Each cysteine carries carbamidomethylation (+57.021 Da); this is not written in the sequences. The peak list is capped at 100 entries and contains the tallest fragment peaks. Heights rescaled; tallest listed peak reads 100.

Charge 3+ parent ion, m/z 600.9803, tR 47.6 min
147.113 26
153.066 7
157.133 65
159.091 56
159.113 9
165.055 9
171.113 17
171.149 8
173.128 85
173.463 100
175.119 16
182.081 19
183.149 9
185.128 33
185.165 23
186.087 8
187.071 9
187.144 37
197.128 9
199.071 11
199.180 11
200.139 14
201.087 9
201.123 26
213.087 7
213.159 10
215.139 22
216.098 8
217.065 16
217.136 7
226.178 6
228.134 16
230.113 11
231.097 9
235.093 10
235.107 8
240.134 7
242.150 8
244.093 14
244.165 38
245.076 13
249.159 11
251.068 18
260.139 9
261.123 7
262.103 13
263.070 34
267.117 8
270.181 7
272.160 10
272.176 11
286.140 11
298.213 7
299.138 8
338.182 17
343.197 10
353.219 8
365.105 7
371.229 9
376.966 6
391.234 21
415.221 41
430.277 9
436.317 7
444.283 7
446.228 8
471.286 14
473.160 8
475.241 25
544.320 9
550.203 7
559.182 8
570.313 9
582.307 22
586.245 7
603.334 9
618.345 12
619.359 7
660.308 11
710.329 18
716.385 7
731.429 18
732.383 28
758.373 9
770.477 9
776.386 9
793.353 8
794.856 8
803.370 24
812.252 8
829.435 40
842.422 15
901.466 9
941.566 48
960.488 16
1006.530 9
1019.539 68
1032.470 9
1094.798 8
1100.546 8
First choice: TIGVLTSGGDAPGMNAAIR
Reliability: confident
Modifications: none
Formula: C75H129N23O26S
Monoisotopic mass: 1799.9200 Da
Precursor mass error: -0.5 ppm
Matched intensity: 18%
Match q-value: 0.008
Precursor neutral mass: 1799.919 Da
Marked peaks: 175.119 [y1]; 187.144 [a2]; 197.128 [b2-H2O]; 215.139 [b2]; 244.165 [a3]; 272.160 [b3]; 338.182 [y6++]; 353.219 [b4-H2O]; 371.229 [b4]; 415.221 [y8++]; 430.277 [y4]; 544.320 [y5]; 732.383 [y7]; 829.435 [y8]; 901.466 [b10]

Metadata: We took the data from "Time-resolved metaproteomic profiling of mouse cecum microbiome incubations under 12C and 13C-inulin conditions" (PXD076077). The proteins were cleaved with trypsin. For these measurements the instrument was Orbitrap Fusion and fragmentation was done by HCD.